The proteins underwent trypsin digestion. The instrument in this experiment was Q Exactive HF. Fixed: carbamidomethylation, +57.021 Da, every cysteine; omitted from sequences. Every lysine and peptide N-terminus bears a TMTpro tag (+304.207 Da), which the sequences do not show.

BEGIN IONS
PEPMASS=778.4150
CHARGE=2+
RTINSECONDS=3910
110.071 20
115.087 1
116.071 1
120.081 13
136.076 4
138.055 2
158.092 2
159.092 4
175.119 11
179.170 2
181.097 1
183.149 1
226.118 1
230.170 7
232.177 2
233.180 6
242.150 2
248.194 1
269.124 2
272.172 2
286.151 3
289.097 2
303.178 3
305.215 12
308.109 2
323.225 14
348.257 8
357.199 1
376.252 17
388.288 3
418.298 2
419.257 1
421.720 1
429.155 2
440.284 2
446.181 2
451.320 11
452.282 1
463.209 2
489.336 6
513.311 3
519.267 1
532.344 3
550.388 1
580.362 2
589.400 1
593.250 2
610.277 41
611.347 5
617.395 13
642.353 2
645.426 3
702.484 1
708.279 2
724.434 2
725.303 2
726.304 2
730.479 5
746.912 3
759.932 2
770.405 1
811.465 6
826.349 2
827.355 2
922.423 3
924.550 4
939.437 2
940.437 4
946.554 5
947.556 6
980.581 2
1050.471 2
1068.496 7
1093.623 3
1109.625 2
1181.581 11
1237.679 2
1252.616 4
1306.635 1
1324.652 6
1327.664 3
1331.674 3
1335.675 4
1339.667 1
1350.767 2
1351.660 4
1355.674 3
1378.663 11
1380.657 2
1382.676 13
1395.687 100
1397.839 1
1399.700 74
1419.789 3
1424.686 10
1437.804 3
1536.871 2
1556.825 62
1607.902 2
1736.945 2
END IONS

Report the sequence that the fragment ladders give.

Given a precursor m/z of 778.4150 and a charge of 2+, the neutral mass equals 1554.815 Da.

y series read C-terminus first; origin at water plus a proton (19.018):
y1 175.119: +156.101 = R
y2 303.178: +128.059 = Q
y3 463.209: +160.031 = C(+57.02)
y4 610.277: +147.068 = F
y5 725.303: +115.026 = D
y6 826.349: +101.046 = T
y7 939.437: +113.088 = L/I
Step from the last y ion to MH+: 616.39 = a stretch that the mass alone does not identify

b-ion series, N-terminus onward, starting at 1.007 (a proton):
b1 376.252: +375.245 = A with the terminal +304.21
b2 489.336: +113.084 = L/I
b3 617.395: +128.059 = Q
b4 730.479: +113.084 = L/I
b6 946.554: +216.075 = a mass that would fit D + T, or E + S
b7 1093.623: +147.069 = F
What is left from the last b ion to MH+ less water: 444.19 = a stretch that the mass alone does not identify

Sequence matched: ALQITDFCQR (theoretical mass 1554.815 Da). The mass differences alone cannot distinguish L from I.

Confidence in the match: 99%
Fragment matches:
y1+: 175.12
y2+: 303.18
y3+: 463.21
y4+: 610.28
y5+: 725.30
y6+: 826.35
y7+: 939.44
b1+: 376.25
b2+: 489.34
b3+: 617.40
b4+: 730.48
b6+: 946.55
b7+: 1093.62
y1-NH3+: 158.09
y2-NH3+: 286.15
y3-NH3+: 446.18
y4-NH3+: 593.25
y5-NH3+: 708.28
y8-NH3+: 1050.47
a1+: 348.26
a3+: 589.40
a4+: 702.48
imm. F: 120.08
tag ion: 305.22
y6+ 13C: 827.36